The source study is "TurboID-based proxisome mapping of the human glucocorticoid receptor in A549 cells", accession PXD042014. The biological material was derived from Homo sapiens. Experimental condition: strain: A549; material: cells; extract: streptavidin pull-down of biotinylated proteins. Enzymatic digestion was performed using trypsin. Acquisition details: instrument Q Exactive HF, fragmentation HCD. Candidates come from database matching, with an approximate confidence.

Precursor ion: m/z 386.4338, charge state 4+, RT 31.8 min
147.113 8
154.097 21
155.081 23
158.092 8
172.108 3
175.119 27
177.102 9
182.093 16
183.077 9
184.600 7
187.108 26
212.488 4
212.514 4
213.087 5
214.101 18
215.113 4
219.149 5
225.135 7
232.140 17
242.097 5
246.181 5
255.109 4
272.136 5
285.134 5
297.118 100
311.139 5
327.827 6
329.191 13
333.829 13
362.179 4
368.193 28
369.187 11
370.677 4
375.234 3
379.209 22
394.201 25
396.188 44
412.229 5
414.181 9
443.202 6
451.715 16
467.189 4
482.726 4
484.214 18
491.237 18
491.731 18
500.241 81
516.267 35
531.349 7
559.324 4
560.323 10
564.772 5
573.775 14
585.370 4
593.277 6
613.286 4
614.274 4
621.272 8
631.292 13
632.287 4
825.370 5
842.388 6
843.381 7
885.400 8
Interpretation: [-17.0265]-QADVFPDRDHFGR, almost certain, 99%
Mods: cyclisation to pyroglutamate on the N-terminus | Precursor mass error: +3.2 ppm | Matched intensity: 50% | Residues the ladder does not order: Q1-A2, D3-V4
Peaks accounted for:
147.113 8 unknown
154.097 21 unknown
155.081 23 a2
158.092 8 y1-NH3
172.108 3 unknown
175.119 27 y1
177.102 9 unknown
182.093 16 unknown
183.077 9 b2
184.600 7 unknown
187.108 26 unknown
212.488 4 unknown
212.514 4 unknown
213.087 5 int PD
214.101 18 unknown
215.113 4 y2-NH3
219.149 5 unknown
225.135 7 unknown
232.140 17 y2
242.097 5 unknown
246.181 5 unknown
255.109 4 unknown
272.136 5 int DR
285.134 5 int HF
297.118 100 unknown
311.139 5 unknown
327.827 6 unknown
329.191 13 unknown
333.829 13 y8^3
362.179 4 y3-NH3
368.193 28 unknown
369.187 11 int PDR
370.677 4 unknown
375.234 3 unknown
379.209 22 y3
394.201 25 y6^2
396.188 44 unknown
412.229 5 unknown
414.181 9 unknown
443.202 6 y7-NH3^2
451.715 16 y7^2
467.189 4 unknown
482.726 4 unknown
484.214 18 int PDRD
491.237 18 y8-H2O^2
491.731 18 y8-NH3^2
500.241 81 y8^2
516.267 35 y4
531.349 7 unknown
559.324 4 unknown
560.323 10 unknown
564.772 5 y9-H2O^2
573.775 14 y9^2
585.370 4 unknown
593.277 6 unknown
613.286 4 y5-H2O
614.274 4 y5-NH3
621.272 8 int PDRDH
631.292 13 y5
632.287 4 unknown
825.370 5 unknown
842.388 6 unknown
843.381 7 unknown
885.400 8 y7-NH3